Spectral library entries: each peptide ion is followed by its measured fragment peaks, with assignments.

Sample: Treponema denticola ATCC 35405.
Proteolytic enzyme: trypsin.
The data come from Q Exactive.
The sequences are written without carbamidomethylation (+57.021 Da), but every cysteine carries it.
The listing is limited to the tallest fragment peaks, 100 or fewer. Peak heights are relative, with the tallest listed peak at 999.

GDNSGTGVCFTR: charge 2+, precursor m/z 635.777
120.0807 50 imm. F
127.0502 56
129.1022 209
130.0862 64
133.0428 15 imm. C(cam)
136.0756 95
141.1020 12
145.0608 31 a2
147.1128 160
157.0608 44
158.0924 20 y1-NH3
159.0766 14
172.0722 11
173.0556 51 b2
174.0872 23
175.1190 107 y1
181.0972 19
184.0714 13
185.0557 12
198.0873 10
202.0821 45
206.0995 38
209.0924 19
209.1278 17
212.0658 16
216.1335 15
226.1548 168
227.1388 12
230.0771 24
235.1439 225
242.0772 15
244.1654 999
247.1071 11
251.1211 110
254.0762 12
259.1052 12 a3
259.1398 24 y2-NH3
260.1966 31
263.1388 181
269.0883 24 b3-H2O
276.1664 47 y2
279.1154 32
280.1117 23
287.0986 17 b3
293.1143 30
299.0985 10
308.1062 22
310.1766 11
311.0981 25
317.1307 15
329.1084 22
339.0935 17
350.1514 11
355.1973 312
356.1213 16 b4-H2O
368.1205 14
373.2084 42
376.1507 10
382.1345 10
392.1806 26
396.1149 11
406.2086 15 y3-NH3
409.1512 13 int CFT
423.2347 57 y3
440.2102 12 y8-H2O^2
446.1866 13
490.2502 11
497.1629 15
536.2708 43
566.2380 33 y4-NH3
571.3557 129
583.2654 194 y4
617.3354 13
682.3330 62 y5
705.3833 16
733.2975 10
739.3546 207 y6
818.3615 11
840.4013 86 y7
879.4106 30 y8-H2O
880.4011 24 y8-NH3
897.4238 163 y8
921.4517 13
966.4464 20 y9-H2O
984.4557 85 y9
992.4867 24
Conf.: 99%

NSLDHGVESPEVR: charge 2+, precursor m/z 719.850
129.0656 47
129.1024 207 int GV-CO
130.0862 50
136.0757 101
142.0975 39
147.1126 79
156.0766 20
157.0608 56
157.0975 20 int GV
158.0923 72 y1-NH3
173.1286 48 int SL-CO
174.0874 184 a2
175.1190 375 y1
183.1127 43 int SL-H2O
184.0717 53 b2-H2O
185.0553 18 b2-NH3
195.0878 127 int HG
201.1234 49 int SL
202.0820 265 b2
207.0875 16
225.0983 87 int DH-CO
226.1190 63
227.1022 56 int PE
234.1453 52
236.0665 34
244.1654 20
251.1503 32
253.0934 159 int DH
254.1498 16
257.1604 65 y2-NH3
259.0926 36
274.1871 601 y2
276.1463 33
278.1522 16
279.1456 16
280.1274 27
294.1202 17
294.1557 50 int HGV
297.1544 72 b3-H2O
298.1399 49 b3-NH3
299.1391 42
310.1145 96 int DHG
315.1675 95 b3
316.1505 35 int SLD
326.1715 41 int PEV
327.1333 43
366.1766 43 int LDH
373.1842 59
389.1932 21
392.1964 16
409.1809 48 int DHGV
413.1662 16 b4-NH3
423.1992 53 int LDHG
430.1927 38 b4
441.1757 35
442.1821 36
483.2551 92 y4-NH3
496.2510 38 y9-H2O^2
500.2817 161 y4
505.2571 338 y9^2
510.2334 56
522.2339 41
536.2430 19
538.2272 18
539.2555 87 a5
545.2510 73
550.2294 44 b5-NH3
562.7712 52 y10^2
567.2512 98 b5
570.2878 38 y5-NH3
587.3147 366 y5
596.2789 19 a6
606.2591 17 b6-H2O
607.2502 55 b6-NH3
619.3096 16 y11^2
624.2717 95 b6
625.2639 39
658.8105 17
662.8254 77 y12^2
695.3466 44 a7
698.3467 36 y6-H2O
701.3854 40
702.3373 56
710.8455 50 precursor-H2O^2
711.3387 92 precursor-NH3^2
716.3573 344 y6
723.3438 52 b7
736.3288 34
815.4273 231 y7
835.3784 33
852.3877 56 b8
854.4332 20 y8-H2O
855.4214 16 y8-NH3
872.4462 999 y8
921.4080 34 b9-H2O
939.4136 19 b9
1009.5054 365 y9
1124.5319 234 y10
1165.5178 32 b11
1237.6173 41 y11
Conf.: 99%

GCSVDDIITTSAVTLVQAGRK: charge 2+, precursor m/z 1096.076
120.0808 68
129.1022 86 y1-H2O
133.0430 85 imm. C(cam)
136.0756 52
138.0549 203
147.1129 44 y1
157.1337 37
159.1128 79 int SV-CO
168.0653 79
175.1192 38
183.1492 41
185.1285 81
187.1077 119 int SV
190.0629 45 a2
196.0717 141
201.0326 64
201.1232 54 int VT
204.0866 71
214.0821 246
215.1384 46 int IT
218.0593 233 b2
229.1179 58 int DI
235.1205 51
284.1977 53
286.1241 39
287.0802 318 b3-H2O
302.1346 57 int SVD
303.1729 36
305.0907 200 b3
311.1706 36
329.1281 41
330.1272 61 int VDD
331.1424 44
344.1448 130 int DDI
358.1533 57
360.2349 90 y3
366.1393 39
373.1528 53
376.1642 35 a4
386.1491 184 b4-H2O
399.1486 83
401.1675 45
404.1580 44 b4
417.1611 199 int SVDD
431.2780 112
454.2104 50
457.2298 51 int DDII
462.1637 68 int CSVD
484.2466 61
501.1748 60 b5-H2O
502.2482 50
512.2341 99
519.1863 80 b5
525.2759 35
530.2386 70
542.3081 57 y5-NH3
559.3316 237 y5
569.2531 45
570.1912 36
577.1904 52
581.3051 157
587.2516 55
588.1976 39
598.1907 60
616.2030 127 b6-H2O
634.2113 105 b6
638.2651 34
641.3827 38
658.3996 176 y6
701.2892 57
702.2758 102
719.3032 86 a7
729.2836 104 b7-H2O
744.4429 49
747.2965 141 b7
771.4839 128 y7
843.5085 36
855.5062 41 y8-NH3
872.5305 293 y8
971.5995 197 y9
1001.5759 65
1042.6385 214 y10
1102.6238 61
1106.5638 82
1129.6683 396 y11
1186.6902 37
1203.6702 167
1213.7009 35
1230.7161 441 y12
1287.7451 66
1313.7582 52 y13-H2O
1314.7435 81 y13-NH3
1316.7417 164
1331.7637 999 y13
1426.8385 45 y14-H2O
1427.8284 63 y14-NH3
1444.8483 774 y14
1557.9333 125 y15
1672.9646 104 y16
1787.9852 160 y17
Conf.: 99%

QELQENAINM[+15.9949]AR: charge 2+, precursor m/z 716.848
129.0658 145
129.1022 510
130.0860 135
136.0758 780
144.0652 90
147.1128 545
158.0921 80 y1-NH3
173.0919 80
175.1190 225 y1
186.0876 426
189.0873 96
195.0758 131
200.1390 232
201.0869 242
201.1237 146
212.1031 238
213.0867 175
217.0820 94
218.1499 394
226.1186 156
227.1389 85
228.1342 185
230.1139 222 a2
231.0973 72
240.0977 276 b2-H2O
241.0817 134 b2-NH3
242.1506 134
242.1866 75
244.1293 76
254.1142 134
254.1479 97
257.1255 133
258.1082 425 b2
258.1443 72
260.1967 407
272.1241 422
299.1713 224
311.1704 78
323.1355 213
325.1877 104
331.2342 238
336.1193 123
340.1562 154
341.1453 636
343.1975 93 a3
347.2285 359
353.1822 195 b3-H2O
354.1679 134 b3-NH3
358.1728 116
359.1562 351
359.2638 103
368.1562 430
369.1374 121
370.2101 161
371.1918 223 b3
386.1665 999
395.1949 100
412.2188 91
428.2601 94
430.2316 152
436.2281 121
440.2153 561
443.2373 143 y4-CH4SO
445.2775 238
453.2459 120
454.2307 382
457.2049 69
458.2253 279
460.3120 127
471.2558 333 a4
472.2494 73
481.2406 390 b4-H2O
482.2233 285 b4-NH3
499.2506 408 b4
503.3190 302
507.2354 186 y4
516.3154 162
525.2662 97
543.3127 71
545.2678 141
553.2682 79
556.3224 132 y5-CH4SO
570.2885 73
571.3083 86
596.2157 94
620.3218 150 y5
627.3579 158 y6-CH4SO
675.8444 151
691.3541 82 y6
698.3870 294
711.2418 94
741.3992 308 y7-CH4SO
782.2775 116
805.3989 116 y7
870.4426 382 y8-CH4SO
934.4319 131 y8
981.4684 118
998.4973 275 y9-CH4SO
1053.4030 82
1111.5818 271 y10-CH4SO
Conf.: 99%